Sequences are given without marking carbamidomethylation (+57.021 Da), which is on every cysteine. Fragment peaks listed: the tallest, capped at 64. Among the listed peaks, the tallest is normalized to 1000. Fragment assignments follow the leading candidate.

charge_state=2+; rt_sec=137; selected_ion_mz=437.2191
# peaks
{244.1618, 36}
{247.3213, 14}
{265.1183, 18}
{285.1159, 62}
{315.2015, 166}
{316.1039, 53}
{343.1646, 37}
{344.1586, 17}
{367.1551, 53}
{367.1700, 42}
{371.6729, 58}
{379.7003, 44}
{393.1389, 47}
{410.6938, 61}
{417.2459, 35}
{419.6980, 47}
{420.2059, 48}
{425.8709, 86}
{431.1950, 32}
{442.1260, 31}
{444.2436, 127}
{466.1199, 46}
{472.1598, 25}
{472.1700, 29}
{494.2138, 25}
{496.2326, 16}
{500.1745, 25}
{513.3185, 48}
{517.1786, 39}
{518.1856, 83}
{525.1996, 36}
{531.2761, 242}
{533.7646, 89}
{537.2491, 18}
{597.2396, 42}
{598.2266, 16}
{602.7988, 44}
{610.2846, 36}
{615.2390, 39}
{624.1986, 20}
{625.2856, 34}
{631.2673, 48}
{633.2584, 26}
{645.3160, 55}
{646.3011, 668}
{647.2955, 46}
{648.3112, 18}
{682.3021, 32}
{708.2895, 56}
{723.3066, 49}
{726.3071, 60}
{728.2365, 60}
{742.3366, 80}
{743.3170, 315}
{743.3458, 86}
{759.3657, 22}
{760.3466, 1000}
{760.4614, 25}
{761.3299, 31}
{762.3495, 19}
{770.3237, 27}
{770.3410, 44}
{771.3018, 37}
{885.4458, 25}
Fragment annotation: 760.3466 = y(7), 646.3011 = y(6), 743.3170 = y(7)-NH3, 531.2761 = y(5), 315.2015 = y(3), 444.2436 = y(4), 742.3366 = y(7)-H2O, 371.6729 = y(7)-H2O++, 244.1618 = y(2)
Candidate: LNDSQ[+0.9840]APK
Chance of being right: 0.99
Other possibilities: none
Mods: deamidation on Q5; Theoretical neutral mass: 872.4240 Da; Cleavages seen: 6 of 7; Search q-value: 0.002; Taxon: Staphylococcus aureus; Neutral mass: 872.424 Da

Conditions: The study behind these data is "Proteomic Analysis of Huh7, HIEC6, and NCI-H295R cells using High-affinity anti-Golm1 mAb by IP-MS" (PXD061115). The origin of the sample is Homo sapiens. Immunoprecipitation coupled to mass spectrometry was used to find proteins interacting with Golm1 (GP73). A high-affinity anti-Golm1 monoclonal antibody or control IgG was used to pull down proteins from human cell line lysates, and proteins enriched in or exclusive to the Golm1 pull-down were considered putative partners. The sample: strain: NCI-H295R; treatment: anti-Golm1 (GP73) antibody pull-down; extract: immunoprecipitation. Peptides were generated by digestion with trypsin. The measurements were made on Bruker Daltonics timsTOF series.